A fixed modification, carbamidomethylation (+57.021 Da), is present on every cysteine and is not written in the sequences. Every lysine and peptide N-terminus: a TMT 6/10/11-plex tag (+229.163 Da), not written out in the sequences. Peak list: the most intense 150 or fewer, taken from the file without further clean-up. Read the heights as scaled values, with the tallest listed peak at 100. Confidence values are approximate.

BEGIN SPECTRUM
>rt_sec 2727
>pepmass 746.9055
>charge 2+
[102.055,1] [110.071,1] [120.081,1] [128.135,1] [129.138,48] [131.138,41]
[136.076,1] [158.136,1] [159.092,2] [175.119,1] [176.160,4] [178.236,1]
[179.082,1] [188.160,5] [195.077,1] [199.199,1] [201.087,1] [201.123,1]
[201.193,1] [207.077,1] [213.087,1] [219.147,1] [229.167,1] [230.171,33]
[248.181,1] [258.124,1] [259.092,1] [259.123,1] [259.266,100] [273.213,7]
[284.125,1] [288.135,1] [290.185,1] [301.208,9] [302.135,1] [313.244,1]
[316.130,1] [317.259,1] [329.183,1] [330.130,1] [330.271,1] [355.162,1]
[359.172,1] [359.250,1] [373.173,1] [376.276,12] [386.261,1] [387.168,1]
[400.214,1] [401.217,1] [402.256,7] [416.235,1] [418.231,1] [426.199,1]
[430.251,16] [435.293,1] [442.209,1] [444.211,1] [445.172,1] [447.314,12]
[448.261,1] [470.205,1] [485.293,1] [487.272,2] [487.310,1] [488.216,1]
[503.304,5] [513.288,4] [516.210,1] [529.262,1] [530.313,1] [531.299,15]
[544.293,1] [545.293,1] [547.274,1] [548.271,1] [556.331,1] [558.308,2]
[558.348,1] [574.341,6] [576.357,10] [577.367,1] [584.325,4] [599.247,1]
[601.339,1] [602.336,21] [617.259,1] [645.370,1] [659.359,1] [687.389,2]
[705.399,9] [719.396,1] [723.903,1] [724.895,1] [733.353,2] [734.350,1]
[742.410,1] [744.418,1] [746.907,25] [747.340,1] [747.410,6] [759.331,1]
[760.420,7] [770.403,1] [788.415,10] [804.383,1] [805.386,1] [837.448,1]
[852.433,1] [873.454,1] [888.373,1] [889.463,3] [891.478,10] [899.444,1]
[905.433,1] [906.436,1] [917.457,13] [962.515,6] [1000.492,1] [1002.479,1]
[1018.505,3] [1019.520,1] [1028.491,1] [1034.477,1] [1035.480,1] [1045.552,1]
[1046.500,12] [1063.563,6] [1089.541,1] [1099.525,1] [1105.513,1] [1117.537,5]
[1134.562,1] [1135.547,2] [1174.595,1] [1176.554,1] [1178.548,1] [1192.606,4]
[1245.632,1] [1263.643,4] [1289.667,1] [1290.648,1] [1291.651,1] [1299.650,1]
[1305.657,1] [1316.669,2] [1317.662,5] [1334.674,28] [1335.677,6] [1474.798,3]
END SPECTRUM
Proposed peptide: AETAWEEAK
Confidence: 0.99
Not ruled out: none close
Theoretical neutral mass: 1491.7975 Da | Mass error: -0.7 ppm | Species: Bacillus subtilis | Residues the ladder does not order: none
Peak annotations: 129.138 = tag reporter, 131.138 = tag reporter, 230.171 = intact tag, 746.907 = precursor^2, 602.336 = b4, 430.251 = b2, 531.299 = b3, 917.457 = b6, 1046.500 = b7, 447.314 = y2, 376.276 = y1, 891.478 = y5, 576.357 = y3, 788.415 = b5, 301.208 = b1, 705.399 = y4, 273.213 = a1, 402.256 = a2, 760.420 = a5, 962.515 = y6, 747.410 = precursor^2 13C, 574.341 = a4, 1063.563 = y7, 503.304 = a3, 1117.537 = b8, 1192.606 = y8, 513.288 = b3-18, 584.325 = b4-18, 889.463 = a6, 1018.505 = a7, 159.092 = imm. W, 687.389 = y4-18, 558.348 = y3-18, 1174.595 = y8-18, 316.130 = internal-WE, 1028.491 = b7-18, 284.125 = internal-ETA-18, 258.124 = internal-AW, 1089.541 = a8, 128.135 = tag reporter, 445.172 = internal-WEE, 1045.552 = y7-18, 302.135 = internal-ETA, 516.210 = internal-AWEE, 899.444 = b6-18, 488.216 = internal-ETAW, 359.250 = y1-17, 770.403 = b5-18, 387.168 = internal-AWE, 102.055 = imm. E, 1099.525 = b8-18, 259.092 = internal-EE, 359.172 = internal-TAW, 288.135 = internal-WE-28, 330.130 = internal-EEA, 201.087 = internal-EA

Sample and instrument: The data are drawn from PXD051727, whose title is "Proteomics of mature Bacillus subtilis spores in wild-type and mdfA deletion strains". Sample organism: Bacillus subtilis PY79. Enzyme used for proteolysis: trypsin. Instrument = Orbitrap Fusion.